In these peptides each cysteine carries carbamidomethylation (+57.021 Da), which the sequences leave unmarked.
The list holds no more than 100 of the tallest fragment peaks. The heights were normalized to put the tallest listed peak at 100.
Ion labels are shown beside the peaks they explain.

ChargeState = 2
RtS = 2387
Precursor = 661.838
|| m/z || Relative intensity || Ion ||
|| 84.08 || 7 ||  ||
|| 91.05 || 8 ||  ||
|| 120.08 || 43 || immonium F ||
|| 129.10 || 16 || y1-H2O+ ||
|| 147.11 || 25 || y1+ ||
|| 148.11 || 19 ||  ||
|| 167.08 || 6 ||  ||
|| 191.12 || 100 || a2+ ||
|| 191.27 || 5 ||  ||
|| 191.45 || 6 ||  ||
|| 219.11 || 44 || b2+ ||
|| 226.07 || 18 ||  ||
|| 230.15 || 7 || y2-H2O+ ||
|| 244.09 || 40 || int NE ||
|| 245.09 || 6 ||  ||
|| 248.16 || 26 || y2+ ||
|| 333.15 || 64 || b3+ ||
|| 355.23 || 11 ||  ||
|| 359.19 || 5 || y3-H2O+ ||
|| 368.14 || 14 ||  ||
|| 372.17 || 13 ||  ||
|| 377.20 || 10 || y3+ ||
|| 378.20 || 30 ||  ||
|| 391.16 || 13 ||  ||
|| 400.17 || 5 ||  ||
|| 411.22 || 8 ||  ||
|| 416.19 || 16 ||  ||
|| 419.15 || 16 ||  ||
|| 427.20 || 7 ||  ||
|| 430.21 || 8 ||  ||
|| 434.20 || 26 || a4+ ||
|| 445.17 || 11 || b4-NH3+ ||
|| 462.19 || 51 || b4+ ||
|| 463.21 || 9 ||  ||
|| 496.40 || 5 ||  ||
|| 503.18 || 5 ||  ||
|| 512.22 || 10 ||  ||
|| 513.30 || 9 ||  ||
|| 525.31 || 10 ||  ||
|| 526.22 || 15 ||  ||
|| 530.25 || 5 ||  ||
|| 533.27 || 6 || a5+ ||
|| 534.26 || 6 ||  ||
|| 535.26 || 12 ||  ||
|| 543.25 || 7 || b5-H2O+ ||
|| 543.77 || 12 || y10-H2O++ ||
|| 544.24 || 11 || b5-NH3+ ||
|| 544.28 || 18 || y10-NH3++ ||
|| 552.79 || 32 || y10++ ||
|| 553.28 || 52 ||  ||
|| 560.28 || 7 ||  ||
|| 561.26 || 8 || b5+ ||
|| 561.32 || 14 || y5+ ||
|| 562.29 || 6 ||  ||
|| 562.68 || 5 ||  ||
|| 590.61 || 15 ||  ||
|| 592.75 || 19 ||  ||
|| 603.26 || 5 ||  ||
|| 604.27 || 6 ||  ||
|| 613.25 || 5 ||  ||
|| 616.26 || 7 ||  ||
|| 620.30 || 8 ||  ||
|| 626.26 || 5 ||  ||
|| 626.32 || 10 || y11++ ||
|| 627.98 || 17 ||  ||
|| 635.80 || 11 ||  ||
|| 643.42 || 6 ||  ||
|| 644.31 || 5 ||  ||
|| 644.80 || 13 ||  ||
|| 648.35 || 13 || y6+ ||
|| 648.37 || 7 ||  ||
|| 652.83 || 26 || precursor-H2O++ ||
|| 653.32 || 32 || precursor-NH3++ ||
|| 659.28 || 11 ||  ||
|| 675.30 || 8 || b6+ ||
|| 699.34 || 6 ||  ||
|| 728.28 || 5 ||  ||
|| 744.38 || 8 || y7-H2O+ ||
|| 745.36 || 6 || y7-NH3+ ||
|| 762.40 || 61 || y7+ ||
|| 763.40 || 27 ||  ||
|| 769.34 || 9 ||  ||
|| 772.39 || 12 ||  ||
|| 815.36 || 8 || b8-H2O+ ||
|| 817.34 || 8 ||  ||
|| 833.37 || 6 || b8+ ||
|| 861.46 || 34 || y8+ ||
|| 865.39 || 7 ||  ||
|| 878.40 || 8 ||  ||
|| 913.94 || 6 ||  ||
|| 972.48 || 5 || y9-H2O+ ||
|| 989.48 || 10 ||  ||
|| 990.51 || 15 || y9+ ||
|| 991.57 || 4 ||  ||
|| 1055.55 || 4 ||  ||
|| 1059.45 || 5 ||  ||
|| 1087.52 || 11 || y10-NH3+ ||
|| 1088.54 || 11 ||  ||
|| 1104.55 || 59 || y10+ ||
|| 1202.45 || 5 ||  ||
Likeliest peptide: AFNEVNSALETK (prob. 0.99)
Formula: C57H91N15O21 | Monoisotopic mass: 1321.6514 Da | Bond coverage: 11 of 11 | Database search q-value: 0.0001 | Measured neutral mass: 1321.661 Da | Residues whose order the peaks leave open: none

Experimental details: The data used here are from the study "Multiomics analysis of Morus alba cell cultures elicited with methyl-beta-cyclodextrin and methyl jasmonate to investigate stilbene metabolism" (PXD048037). The sample derives from Morus alba. Sample conditions: material: suspension culture cells; extract: total protein, phenol extraction, tryptic digest. Protein cleavage by trypsin. For these measurements the instrument was 6550 iFunnel Q-TOF LC/MS and fragmentation was done by CID.